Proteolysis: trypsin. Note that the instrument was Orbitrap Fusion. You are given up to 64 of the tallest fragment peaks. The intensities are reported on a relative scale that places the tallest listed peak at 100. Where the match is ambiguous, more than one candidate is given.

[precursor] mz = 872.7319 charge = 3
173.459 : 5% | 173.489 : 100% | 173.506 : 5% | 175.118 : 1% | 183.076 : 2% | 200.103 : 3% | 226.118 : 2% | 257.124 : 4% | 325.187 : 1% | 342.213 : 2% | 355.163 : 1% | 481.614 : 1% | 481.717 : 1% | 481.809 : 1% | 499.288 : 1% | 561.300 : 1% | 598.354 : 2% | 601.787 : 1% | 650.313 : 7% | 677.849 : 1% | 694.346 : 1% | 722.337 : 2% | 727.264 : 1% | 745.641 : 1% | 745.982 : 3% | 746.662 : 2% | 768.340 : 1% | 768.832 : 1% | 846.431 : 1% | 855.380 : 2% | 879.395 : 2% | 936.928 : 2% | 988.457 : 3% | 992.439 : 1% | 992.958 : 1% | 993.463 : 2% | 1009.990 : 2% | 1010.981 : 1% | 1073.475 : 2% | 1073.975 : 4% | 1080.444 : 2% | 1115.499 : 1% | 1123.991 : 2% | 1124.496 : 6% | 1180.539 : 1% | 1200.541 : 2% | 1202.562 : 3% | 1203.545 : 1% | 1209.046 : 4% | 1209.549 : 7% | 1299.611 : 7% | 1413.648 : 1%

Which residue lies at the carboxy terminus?
Arginine, written R.

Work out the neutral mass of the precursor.
2615.174 Da; that is (m/z − 1.00728) times 3.

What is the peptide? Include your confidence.
AQGLTC[Carboxymethyl]LNSEQNPPLC[Carboxymethyl]HNYELR (very strong)

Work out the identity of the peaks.
175.118 y1; 183.076 b2-NH3; 200.103 b2; 257.124 b3; 601.787 y9²⁺; 650.313 y10²⁺; 694.346 y5; 879.395 y14²⁺; 992.439 y7; 992.958 y16²⁺; 993.463 y16²⁺+i; 1073.475 y17²⁺; 1073.975 y17²⁺+i; 1115.499 y18-NH3²⁺; 1123.991 y18²⁺; 1124.496 y18²⁺+i; 1180.539 y19²⁺; 1200.541 y20-NH3²⁺; 1202.562 y9; 1203.545 b11; 1209.046 y20²⁺; 1209.549 y20²⁺+i; 1299.611 y10; 1413.648 y11
Likely co-fragmented peptide: VDKGVVPLAGTDGETTTQGLDGLSER (3+), giving 499.288 b5; 561.300 y5; 598.354 b6; 846.431 y8